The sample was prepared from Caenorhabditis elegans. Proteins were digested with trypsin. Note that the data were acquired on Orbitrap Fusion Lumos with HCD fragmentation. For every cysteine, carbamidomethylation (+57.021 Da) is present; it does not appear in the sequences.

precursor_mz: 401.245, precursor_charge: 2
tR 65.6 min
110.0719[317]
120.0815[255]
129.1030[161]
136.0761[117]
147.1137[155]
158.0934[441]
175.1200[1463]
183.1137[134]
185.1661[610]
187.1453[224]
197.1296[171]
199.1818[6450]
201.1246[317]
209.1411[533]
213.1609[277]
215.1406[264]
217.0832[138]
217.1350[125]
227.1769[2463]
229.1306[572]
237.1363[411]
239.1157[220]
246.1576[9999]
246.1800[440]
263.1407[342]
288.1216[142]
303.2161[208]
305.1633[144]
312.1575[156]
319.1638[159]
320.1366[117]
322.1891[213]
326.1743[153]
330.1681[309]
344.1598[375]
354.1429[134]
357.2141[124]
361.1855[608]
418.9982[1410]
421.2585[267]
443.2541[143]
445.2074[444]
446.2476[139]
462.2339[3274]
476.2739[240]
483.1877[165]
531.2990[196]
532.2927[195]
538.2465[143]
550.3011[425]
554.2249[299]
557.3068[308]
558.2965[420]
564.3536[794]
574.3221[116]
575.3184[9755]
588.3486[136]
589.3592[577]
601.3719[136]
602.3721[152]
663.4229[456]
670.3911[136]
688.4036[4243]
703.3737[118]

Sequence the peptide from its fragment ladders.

Precursor record: m/z 401.245 | charge 2+ | neutral mass 800.475 Da.

y ions in order from the C-terminus, measured from water plus a proton (19.018):
y1 175.1200: +156.1022 = R
y2 246.1576: +71.0376 = A
y3 361.1855: +115.0279 = D
y4 462.2339: +101.0484 = T
y5 575.3184: +113.0845 = L/I
y6 688.4036: +113.0852 = L/I
From the end of the y ladder to the whole peptide (MH+): 113.08 = L/I

The sequence assigned to this spectrum is ILITDAR, and its computed mass is 800.476 Da. The masses do not tell L from I, so that choice is not read from the ladders.

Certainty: 99%
Explained peaks: y1-17 = 158.0934; y1 = 175.1200; internal IT-28 = 187.1453; internal IT-18 = 197.1296; a2 = 199.1818; internal IT = 215.1406; internal TD = 217.0832; b2 = 227.1769; y2-17 = 229.1306; y2 = 246.1576; internal TDA = 288.1216; internal ITD-18 = 312.1575; internal ITD = 330.1681; y3-17 = 344.1598; y3 = 361.1855; internal LITD = 443.2541; y4-17 = 445.2074; y4 = 462.2339; y5-18 = 557.3068; y5-17 = 558.2965; y5 = 575.3184; y6-18 = 670.3911; y6 = 688.4036